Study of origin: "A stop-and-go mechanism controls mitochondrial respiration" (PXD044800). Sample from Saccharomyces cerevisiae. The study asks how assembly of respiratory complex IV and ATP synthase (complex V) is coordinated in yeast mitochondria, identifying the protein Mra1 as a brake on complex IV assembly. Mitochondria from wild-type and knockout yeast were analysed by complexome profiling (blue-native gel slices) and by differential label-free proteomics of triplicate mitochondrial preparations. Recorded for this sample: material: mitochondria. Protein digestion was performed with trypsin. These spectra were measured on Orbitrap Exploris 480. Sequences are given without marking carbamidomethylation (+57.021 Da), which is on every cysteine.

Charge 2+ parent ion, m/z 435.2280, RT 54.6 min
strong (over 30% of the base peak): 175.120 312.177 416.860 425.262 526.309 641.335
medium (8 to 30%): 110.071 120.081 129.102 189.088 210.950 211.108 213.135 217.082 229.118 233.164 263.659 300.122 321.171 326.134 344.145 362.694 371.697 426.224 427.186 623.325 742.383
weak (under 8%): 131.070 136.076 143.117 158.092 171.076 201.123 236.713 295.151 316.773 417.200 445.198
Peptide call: (fo)-VTDTLHR - 90%
Chemical formula: C36H60N12O13 | Precursor mass error: +1.3 ppm | Share of listed intensity explained: 77% | Backbone bonds with an ion: 6 of 6 | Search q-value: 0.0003 | Protein: Cytochrome c oxidase assembly protein COX14 (COX14, P39103) | Species: Saccharomyces cerevisiae | Residues whose order the peaks leave open: none
Peaks accounted for:
110.071: imm(H)
158.092: y1-NH3
175.120: y1
189.088: internal TD-CO
201.123: a2
211.108: b2-H2O
217.082: internal TD
229.118: b2
263.659: y4++
295.151: y2-NH3
312.177: y2
321.171: y5++
326.134: b3-H2O
344.145: b3
362.694: y6-H2O++
371.697: y6++
425.262: y3
426.224: precursor-H2O++
427.186: b4-H2O
526.309: y4
623.325: y5-H2O
641.335: y5
742.383: y6